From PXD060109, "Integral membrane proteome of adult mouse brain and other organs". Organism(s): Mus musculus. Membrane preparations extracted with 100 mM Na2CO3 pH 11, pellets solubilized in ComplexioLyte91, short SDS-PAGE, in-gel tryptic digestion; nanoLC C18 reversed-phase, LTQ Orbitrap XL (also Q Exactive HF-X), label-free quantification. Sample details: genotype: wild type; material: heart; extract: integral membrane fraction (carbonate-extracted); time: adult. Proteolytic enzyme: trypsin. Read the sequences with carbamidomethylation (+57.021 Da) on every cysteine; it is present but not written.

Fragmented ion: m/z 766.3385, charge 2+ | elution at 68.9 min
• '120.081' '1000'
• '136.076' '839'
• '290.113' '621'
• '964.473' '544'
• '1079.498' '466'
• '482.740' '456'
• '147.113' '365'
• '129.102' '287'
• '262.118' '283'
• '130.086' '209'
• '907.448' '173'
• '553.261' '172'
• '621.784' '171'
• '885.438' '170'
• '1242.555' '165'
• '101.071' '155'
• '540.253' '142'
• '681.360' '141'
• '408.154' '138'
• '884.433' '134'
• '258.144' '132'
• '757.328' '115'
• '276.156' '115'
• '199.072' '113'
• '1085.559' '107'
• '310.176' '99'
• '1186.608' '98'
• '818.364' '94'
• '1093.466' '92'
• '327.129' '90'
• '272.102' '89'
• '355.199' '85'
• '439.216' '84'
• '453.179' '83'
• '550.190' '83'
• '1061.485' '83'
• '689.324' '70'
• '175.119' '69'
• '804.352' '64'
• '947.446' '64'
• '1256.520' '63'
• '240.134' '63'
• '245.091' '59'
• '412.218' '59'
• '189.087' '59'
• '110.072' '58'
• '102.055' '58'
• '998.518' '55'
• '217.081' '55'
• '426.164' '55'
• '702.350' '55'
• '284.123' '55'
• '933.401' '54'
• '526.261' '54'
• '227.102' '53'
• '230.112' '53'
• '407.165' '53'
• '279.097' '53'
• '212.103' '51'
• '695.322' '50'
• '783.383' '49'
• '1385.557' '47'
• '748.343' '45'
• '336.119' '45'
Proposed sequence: (fo)-NFYDGPEKNYEK 0.80
Neutral mass: 1530.662 Da
Interpreted peaks:
- y1, 147.11
- y2, 276.16
- y3, 439.22
- y4, 553.26
- y5, 681.36
- y7, 907.45
- y8, 964.47
- y8²⁺, 482.74
- y9, 1079.50
- y9²⁺, 540.25
- y10, 1242.56
- y10²⁺, 621.78
- y11²⁺, 695.32
- b2, 290.11
- b3, 453.18
- b9, 1093.47
- b10, 1256.52
- b11, 1385.56
- y1-H2O, 129.10
- y1-NH3, 130.09
- y2-H2O, 258.14
- y8-NH3, 947.45
- y9-H2O, 1061.49
- b2-H2O, 272.10
- b4-H2O, 550.19
- a2, 262.12
- prec-H2O²⁺, 757.33
- internal PE, 227.10
- internal YD, 279.10
- internal GPE, 284.12
- internal YDG, 336.12
- internal PEK, 355.20
- internal GPEK, 412.22
- internal FYD, 426.16
- imm E, 102.06
- imm F, 120.08
- imm Y, 136.08